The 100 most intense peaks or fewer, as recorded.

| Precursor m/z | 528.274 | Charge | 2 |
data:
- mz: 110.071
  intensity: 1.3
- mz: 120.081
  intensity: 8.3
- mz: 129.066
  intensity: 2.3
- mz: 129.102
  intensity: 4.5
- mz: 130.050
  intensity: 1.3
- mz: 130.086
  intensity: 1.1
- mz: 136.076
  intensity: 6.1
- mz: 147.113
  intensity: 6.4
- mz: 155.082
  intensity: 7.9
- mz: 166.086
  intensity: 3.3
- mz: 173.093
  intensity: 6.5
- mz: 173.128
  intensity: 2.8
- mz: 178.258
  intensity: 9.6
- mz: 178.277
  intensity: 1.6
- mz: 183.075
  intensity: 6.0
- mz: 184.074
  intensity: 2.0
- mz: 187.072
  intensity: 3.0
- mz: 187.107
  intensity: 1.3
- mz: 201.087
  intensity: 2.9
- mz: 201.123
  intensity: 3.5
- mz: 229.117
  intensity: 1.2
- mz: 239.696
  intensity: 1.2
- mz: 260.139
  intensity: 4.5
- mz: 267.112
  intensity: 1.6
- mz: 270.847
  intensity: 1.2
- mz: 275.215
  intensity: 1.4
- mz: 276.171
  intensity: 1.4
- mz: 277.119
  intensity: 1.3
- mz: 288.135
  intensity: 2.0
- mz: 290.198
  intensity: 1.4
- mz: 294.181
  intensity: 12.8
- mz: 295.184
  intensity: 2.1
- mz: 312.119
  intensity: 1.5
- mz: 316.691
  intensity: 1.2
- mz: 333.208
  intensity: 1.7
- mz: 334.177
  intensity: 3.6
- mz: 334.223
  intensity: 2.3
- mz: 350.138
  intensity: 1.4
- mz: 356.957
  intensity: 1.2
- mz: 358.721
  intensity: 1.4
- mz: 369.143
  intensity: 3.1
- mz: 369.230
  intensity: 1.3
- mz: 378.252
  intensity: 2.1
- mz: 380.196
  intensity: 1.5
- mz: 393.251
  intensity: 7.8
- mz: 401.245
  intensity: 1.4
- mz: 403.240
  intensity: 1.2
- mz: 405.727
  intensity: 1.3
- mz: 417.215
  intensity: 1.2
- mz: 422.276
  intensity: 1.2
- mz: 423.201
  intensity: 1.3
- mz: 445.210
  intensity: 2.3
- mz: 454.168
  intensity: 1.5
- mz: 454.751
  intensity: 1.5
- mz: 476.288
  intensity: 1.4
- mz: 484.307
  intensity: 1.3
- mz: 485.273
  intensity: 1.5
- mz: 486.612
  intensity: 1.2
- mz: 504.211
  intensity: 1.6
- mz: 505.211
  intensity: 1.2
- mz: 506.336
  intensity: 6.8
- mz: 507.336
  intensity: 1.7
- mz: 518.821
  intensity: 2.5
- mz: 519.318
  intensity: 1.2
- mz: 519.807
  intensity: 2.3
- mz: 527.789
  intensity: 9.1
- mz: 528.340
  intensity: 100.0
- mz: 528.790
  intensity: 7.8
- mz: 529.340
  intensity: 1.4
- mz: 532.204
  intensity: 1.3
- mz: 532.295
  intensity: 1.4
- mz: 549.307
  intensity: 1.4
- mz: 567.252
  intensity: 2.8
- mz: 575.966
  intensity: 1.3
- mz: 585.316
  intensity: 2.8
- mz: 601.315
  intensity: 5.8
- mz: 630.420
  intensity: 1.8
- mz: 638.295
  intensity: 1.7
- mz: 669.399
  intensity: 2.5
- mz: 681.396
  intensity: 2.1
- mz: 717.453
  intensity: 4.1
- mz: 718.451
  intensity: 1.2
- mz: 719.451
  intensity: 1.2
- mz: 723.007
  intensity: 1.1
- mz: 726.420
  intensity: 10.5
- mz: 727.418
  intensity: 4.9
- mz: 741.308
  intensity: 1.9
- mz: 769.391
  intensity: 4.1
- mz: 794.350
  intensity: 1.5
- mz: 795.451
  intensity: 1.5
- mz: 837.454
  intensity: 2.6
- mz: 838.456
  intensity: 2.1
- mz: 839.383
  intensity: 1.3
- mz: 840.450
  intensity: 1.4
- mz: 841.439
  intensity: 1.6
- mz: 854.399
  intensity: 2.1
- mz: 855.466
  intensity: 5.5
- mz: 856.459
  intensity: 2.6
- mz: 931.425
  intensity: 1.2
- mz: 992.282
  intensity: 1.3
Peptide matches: {"EAEGYLVFK": "99%"}
PTMs: none
Elemental formula: C50H74N10O15
Monoisotopic mass: 1054.5335 Da
Share of listed intensity explained: 31%
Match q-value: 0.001
Protein match: Acetyl-coenzyme A synthetase, cytoplasmic (ACSS2, Q9NR19)
Residues: 511-519
Precursor neutral mass: 1054.533 Da
Peak annotations: y_1 147.113, y_2 294.181, y_3 393.251, y_4 506.336, y_5 669.399, y_6 726.420, y_7 855.466, b_2 201.087, y_1-H2O 129.102, y_1-NH3 130.086, y_2-H2O 276.171, y_7-H2O 837.454, y_8-H2O^2 454.751, b_2-H2O 183.075, b_3-H2O 312.119, b_4-H2O 369.143, b_5-H2O 532.204, a_2 173.093, internal GYL 334.177, internal EGY 350.138, imm. F 120.081, imm. Y 136.076, y_2+i 295.184, y_4+i 507.336, y_6+i 727.418, y_7-H2O+i 838.456

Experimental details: The sample material stems from Homo sapiens. No protease digestion was performed before the peptides were measured. Fragmentation was carried out by HCD.